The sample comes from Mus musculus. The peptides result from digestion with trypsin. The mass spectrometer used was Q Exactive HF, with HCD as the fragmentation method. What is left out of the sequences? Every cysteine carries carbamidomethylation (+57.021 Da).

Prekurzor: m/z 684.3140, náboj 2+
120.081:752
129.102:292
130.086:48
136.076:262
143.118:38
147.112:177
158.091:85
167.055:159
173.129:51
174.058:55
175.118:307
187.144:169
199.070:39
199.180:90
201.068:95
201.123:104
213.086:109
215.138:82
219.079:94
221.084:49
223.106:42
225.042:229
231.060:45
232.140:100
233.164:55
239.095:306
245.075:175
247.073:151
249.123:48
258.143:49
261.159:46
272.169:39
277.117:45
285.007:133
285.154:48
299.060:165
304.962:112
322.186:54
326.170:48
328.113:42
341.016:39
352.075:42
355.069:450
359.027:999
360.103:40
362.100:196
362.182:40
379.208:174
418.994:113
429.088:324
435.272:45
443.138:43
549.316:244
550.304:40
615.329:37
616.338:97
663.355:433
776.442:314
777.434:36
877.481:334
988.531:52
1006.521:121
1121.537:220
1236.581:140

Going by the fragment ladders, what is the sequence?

The precursor ion (m/z 684.3140, charge 2+) has a neutral mass of 1366.613 Da.

y series read C-terminus first; origin at water plus a proton (19.018):
y1 175.118: +156.100 = R
y2 232.140: +57.022 = G
y3 379.208: +147.068 = F
y5 549.316: +170.108 = perhaps A + V, or G + L/I (order unknown)
y6 663.355: +114.039 = N
y7 776.442: +113.087 = L/I
y8 877.481: +101.039 = T
y9 1006.521: +129.040 = E
y11 1236.581: +230.060 = perhaps D + D
Going from the last y ion to the whole peptide (MH+): 131.04 = M

The b ladder begins at 1.007 (a proton) and is read from the N-terminus:
b2 247.073: +246.066 = perhaps D + M (order unknown)
b3 362.100: +115.027 = D

Given the precursor mass, the b ion at 247.073 and the y ion at 1236.581 break bonds that are 115.03 apart: D

Putting the steps together: MDDETLN(170.108 Da)FGR. This is not a full sequence. Any L could be I.

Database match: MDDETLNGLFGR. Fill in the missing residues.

GL accounts for the 170.108 gap (calc. 170.106).
Total: 1366.619 Da calculated, 1366.613 Da from the precursor.

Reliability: 0.99
Peak identities:
y1+ 175.118
y2+ 232.140
y3+ 379.208
y5+ 549.316
y6+ 663.355
y7+ 776.442
y8+ 877.481
y9+ 1006.521
y11+ 1236.581
b2+ 247.073
b3+ 362.100
y1-NH3+ 158.091
y3-NH3+ 362.182
a2+ 219.079
internal-LNG 285.154
internal-DDE 360.103
imm F 120.081